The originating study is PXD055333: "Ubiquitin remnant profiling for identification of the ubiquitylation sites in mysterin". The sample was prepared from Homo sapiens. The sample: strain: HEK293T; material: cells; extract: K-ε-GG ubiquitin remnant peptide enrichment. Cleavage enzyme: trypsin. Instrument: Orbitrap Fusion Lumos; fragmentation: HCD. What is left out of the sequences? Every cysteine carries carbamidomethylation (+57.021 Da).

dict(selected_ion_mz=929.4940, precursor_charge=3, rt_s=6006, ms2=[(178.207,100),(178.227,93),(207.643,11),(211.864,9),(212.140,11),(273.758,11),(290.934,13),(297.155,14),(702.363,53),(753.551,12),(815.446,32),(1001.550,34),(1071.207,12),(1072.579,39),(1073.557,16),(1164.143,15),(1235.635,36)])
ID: SK[+114.0429]QNWSLLPAQAIYASVLPGELMR (0.60)
Observed mass: 2785.460 Da
Identified fragments: {"int PAQ": 297.155, "y6": 702.363, "y7": 815.446, "y9": 1001.550, "y10": 1072.579, "y11": 1235.635}